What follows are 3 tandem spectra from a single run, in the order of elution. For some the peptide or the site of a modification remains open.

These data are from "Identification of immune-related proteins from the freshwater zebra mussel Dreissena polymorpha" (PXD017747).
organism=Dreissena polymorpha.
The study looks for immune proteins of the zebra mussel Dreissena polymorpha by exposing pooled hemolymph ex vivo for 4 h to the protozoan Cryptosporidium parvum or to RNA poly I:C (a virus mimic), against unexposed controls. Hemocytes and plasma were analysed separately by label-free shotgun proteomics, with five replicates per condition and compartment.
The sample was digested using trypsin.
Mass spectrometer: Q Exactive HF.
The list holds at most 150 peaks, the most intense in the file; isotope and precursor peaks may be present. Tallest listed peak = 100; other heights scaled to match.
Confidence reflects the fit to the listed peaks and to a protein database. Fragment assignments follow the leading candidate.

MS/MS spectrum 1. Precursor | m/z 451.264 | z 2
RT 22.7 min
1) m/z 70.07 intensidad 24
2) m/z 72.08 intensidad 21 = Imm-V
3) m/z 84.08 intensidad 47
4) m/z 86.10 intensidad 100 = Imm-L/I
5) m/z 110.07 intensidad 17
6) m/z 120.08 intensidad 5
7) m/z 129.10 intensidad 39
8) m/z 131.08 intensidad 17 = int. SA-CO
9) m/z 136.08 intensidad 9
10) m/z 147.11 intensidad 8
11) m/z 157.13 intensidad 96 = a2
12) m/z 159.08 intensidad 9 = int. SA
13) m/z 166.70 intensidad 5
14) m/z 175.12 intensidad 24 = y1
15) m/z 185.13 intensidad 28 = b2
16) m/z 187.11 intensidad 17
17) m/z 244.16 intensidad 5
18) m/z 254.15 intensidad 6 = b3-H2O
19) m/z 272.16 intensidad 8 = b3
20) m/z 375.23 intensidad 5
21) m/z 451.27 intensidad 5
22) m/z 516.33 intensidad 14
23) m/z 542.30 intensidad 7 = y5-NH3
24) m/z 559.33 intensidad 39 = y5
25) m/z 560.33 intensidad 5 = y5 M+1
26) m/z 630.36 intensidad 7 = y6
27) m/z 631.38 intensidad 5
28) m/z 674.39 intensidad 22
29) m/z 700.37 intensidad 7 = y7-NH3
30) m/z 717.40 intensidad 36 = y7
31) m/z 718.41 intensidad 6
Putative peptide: ALSAGGK(carb)VR
Estimated confidence: very likely, 85%

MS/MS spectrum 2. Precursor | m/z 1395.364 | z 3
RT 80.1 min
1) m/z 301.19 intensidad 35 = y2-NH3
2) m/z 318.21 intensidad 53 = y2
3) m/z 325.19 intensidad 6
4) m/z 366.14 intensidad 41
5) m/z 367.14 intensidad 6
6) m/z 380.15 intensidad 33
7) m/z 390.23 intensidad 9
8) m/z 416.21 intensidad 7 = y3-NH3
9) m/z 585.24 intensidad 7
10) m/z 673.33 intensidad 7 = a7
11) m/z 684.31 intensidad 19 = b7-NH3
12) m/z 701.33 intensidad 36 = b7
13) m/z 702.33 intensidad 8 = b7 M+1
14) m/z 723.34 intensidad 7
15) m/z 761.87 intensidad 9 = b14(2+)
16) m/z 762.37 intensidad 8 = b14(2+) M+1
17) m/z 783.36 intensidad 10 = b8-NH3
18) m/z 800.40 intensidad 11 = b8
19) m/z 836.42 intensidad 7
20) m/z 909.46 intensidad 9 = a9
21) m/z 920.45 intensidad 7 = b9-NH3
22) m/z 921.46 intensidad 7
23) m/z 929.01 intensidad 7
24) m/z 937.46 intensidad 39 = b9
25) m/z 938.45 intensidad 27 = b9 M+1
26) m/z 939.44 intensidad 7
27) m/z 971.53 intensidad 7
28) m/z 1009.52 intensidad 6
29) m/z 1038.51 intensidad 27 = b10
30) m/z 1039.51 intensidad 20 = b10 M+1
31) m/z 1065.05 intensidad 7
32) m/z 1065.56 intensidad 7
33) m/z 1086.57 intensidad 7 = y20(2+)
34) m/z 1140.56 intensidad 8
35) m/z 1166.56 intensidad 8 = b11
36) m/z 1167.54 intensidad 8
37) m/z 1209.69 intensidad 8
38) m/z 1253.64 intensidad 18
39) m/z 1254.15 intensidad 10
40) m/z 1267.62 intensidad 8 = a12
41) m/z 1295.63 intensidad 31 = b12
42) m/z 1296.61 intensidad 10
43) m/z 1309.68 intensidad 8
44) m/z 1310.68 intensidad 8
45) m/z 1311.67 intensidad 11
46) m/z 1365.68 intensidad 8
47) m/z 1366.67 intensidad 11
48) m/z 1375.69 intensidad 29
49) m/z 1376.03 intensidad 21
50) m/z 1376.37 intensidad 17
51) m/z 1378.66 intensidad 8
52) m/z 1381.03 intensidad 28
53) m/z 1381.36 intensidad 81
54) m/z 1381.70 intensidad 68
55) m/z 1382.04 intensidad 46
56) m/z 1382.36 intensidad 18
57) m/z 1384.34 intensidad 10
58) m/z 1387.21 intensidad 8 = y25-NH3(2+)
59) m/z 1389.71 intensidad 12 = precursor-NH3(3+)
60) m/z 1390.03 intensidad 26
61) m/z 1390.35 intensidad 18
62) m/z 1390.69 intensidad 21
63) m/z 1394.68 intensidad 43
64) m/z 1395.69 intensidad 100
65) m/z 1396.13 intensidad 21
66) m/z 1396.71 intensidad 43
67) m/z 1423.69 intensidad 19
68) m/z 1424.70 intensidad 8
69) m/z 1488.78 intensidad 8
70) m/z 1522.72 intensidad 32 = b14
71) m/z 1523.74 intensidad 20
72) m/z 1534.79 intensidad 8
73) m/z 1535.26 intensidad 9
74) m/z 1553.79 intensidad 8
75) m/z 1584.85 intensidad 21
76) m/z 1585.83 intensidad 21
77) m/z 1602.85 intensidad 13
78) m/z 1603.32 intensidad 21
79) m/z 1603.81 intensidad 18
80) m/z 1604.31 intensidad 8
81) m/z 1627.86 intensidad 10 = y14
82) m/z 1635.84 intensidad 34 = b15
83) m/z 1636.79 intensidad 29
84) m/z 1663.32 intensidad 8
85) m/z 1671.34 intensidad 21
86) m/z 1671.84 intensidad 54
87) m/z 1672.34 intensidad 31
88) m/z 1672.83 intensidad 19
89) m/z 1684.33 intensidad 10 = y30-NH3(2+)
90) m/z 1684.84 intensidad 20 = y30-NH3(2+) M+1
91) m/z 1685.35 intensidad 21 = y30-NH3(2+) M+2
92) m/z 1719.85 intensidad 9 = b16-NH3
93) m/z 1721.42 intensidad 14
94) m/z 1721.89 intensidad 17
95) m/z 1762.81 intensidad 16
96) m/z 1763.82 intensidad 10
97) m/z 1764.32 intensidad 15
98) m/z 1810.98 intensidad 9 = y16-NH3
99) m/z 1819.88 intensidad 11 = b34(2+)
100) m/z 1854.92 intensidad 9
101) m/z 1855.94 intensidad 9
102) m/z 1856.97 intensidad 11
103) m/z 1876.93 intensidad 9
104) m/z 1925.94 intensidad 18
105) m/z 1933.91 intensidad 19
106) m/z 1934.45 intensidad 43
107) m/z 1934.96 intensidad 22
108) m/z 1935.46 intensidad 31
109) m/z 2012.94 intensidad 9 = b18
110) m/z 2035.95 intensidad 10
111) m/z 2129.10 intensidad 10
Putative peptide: VMAGDNLVHTQEVQITFEGSEASLGLMGVRPEEILDK(carb)K
Estimated confidence: long shot, 30%

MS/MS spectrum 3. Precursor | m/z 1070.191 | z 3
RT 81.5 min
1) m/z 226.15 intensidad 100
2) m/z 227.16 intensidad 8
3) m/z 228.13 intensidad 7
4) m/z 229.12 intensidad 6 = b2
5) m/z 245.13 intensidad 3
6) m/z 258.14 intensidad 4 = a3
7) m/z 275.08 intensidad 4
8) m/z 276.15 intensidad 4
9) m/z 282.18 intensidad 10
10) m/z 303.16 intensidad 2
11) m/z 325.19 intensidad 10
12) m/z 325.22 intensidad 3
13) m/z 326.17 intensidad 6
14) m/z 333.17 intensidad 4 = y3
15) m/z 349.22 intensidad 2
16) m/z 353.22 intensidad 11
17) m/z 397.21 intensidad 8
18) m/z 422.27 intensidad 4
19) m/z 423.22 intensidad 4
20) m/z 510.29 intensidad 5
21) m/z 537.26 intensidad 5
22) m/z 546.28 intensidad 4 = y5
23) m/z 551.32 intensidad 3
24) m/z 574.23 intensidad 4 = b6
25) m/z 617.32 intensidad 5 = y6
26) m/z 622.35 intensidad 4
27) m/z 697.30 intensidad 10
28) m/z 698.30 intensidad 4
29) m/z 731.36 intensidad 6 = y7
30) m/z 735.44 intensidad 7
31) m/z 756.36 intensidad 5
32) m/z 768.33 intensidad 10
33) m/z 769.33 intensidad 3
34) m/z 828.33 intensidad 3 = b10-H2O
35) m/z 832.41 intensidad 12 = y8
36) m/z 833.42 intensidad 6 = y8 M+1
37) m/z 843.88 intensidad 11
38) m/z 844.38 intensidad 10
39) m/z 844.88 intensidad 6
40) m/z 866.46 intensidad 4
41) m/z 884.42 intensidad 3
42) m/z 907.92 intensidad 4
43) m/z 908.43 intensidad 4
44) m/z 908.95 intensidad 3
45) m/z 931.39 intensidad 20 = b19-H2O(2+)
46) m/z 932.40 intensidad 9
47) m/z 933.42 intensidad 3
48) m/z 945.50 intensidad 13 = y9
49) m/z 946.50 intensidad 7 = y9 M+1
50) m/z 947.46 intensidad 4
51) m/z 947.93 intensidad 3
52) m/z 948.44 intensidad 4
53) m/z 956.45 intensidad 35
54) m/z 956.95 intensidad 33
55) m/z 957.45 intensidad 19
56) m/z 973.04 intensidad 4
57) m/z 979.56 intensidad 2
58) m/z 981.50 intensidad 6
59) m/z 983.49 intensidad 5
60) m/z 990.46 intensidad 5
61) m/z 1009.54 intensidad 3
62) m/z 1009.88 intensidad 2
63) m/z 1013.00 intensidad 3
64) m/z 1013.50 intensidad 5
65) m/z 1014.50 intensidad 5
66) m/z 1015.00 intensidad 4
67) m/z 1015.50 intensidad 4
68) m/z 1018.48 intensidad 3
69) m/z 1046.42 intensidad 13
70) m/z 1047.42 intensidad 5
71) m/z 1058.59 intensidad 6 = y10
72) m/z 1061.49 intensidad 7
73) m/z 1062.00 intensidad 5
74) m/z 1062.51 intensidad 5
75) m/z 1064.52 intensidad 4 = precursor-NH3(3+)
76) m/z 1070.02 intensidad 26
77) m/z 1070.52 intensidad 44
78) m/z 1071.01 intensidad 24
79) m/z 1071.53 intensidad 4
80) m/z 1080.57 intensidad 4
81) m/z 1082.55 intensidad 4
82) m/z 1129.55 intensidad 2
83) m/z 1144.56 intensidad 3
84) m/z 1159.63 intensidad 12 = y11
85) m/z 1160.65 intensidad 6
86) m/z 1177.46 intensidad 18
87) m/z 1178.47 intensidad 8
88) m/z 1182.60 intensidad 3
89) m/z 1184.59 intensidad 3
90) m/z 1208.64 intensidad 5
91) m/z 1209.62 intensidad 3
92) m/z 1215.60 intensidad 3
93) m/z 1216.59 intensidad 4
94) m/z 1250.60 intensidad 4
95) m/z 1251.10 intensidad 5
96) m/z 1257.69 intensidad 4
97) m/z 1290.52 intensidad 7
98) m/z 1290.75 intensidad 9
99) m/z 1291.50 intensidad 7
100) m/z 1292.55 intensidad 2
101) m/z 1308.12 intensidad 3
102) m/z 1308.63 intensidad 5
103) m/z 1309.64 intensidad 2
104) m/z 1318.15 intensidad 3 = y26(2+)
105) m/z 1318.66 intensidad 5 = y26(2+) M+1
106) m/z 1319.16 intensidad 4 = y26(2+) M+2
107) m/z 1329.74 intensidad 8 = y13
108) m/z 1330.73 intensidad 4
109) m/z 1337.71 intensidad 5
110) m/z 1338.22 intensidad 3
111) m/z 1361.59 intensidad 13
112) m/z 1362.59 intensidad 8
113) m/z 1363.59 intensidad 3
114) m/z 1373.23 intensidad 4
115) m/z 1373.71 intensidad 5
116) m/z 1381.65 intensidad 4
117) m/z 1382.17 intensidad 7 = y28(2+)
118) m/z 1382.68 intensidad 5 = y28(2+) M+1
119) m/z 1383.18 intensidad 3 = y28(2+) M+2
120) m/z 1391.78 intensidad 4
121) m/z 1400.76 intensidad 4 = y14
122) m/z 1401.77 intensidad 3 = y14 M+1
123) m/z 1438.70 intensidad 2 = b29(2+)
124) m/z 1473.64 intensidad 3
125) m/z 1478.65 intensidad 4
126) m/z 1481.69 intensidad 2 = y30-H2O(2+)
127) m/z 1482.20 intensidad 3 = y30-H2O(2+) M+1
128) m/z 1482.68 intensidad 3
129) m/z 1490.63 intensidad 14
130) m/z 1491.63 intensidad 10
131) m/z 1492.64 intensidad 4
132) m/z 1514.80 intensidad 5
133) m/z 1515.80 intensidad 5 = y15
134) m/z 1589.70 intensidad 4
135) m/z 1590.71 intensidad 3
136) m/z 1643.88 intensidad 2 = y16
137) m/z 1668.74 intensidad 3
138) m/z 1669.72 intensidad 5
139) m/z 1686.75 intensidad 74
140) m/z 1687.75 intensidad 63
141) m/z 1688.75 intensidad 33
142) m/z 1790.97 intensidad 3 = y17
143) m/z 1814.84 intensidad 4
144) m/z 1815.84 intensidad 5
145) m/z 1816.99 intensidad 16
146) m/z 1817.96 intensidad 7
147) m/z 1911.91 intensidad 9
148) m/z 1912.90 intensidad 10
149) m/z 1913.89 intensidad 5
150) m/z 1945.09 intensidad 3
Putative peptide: DLGC(cam)GAGGGTNSEEIFKN(deam)AGLTILTNANVDAK
Estimated confidence: likely, 75%
Could also be: DLGC(cam)GAGGGTNSEEIFKNAGLTILTNANVDAK selected as M+1 - long shot, 20%
A deamidated peptide is hard to tell from a heavier isotope of the unmodified one.